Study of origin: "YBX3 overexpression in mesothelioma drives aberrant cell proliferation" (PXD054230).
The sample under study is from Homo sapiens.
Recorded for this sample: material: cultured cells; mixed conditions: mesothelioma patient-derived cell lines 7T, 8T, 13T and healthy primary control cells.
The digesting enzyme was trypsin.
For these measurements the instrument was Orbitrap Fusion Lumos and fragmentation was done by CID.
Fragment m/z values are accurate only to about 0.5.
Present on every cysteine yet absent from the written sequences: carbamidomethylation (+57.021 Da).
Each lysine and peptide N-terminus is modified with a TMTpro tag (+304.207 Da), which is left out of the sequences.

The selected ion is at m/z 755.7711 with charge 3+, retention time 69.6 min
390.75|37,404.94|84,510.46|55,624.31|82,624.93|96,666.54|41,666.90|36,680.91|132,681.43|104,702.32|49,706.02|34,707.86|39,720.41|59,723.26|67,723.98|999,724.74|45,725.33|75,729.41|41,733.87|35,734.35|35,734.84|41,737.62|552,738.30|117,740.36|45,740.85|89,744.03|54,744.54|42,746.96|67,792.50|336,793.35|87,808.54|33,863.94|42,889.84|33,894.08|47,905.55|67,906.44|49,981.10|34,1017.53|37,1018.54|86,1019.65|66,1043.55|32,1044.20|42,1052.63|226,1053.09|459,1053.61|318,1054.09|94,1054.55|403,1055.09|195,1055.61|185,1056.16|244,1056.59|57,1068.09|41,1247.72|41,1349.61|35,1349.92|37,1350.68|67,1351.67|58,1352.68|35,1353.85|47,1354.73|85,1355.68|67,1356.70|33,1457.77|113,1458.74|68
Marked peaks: 792.50 y7; 1018.54 y9 +LL; 1457.77 y14; 729.41 y14++; 808.54 b2 +KA; 404.94 b2++; 1247.72 b7; 624.31 y11++ or b7++; 680.91 y13++ or b8++; 737.62 b1 or b9++; 793.35 y7 13C; 1458.74 y14 13C
Match: KAPGGPMLLPQTYGAR
Probability: 90%
Modifications: only the fixed ones; Mass error: -2.0 ppm; Explained intensity: 23%; Backbone bonds with an ion: 3 of 15; Protein's organism: Homo sapiens; Measured neutral mass: 2264.291 Da; Order not fixed by the main ion series: K1-A2, P3-M7, P10-R16